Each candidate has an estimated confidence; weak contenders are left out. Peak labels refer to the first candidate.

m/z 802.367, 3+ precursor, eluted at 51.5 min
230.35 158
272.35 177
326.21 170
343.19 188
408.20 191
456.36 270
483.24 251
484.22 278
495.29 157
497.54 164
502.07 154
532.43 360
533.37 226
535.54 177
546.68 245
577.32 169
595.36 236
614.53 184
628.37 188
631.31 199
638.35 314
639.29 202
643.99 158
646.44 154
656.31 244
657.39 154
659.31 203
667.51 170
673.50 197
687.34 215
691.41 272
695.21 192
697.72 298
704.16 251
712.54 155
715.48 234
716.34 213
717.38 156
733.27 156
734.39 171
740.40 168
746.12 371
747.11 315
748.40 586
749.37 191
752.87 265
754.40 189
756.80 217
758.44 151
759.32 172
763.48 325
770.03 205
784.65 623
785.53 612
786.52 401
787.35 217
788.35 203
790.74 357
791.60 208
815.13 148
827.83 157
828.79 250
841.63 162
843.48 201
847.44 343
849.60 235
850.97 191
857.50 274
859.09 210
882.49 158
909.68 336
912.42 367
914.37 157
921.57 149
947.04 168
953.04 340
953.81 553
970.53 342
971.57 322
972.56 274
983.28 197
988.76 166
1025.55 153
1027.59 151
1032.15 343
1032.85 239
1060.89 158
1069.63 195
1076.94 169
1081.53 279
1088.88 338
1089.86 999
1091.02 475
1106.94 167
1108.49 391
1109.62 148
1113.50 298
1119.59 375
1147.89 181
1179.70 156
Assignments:
912.42,y(8)
1025.55,y(9) +L
638.35,y(11)^2 +IH
746.12,y(13)^2 +TD
827.83,y(14)^2 +Y
909.68,y(15)^2 +Y
953.04,y(16)^2 +S
1032.15,y(18)^2 +GT
1089.86,y(19)^2 +D
343.19,b(3) +IND
914.37,b(8)
790.74,b(14)^2
483.24,b(5)-H2O
484.22,b(5)-NH3
733.27,b(7)-H2O
Call: INDGTSYYTDIHLSESGMM[Oxidation]VR
ID confidence: possible
Also possible: INDGTSYYTDIHLSESGM[Oxidation]MVR - possible
Too few site-determining ions to place the modification firmly.
Observed mass: 2404.079 Da

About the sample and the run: Sampled organism(s): Cutibacterium granulosum DSM 20700. Proteolysis: trypsin. How were the spectra acquired? On Orbitrap Fusion Lumos, using CID. Fragment masses are of low resolution, good to about 0.5 m/z.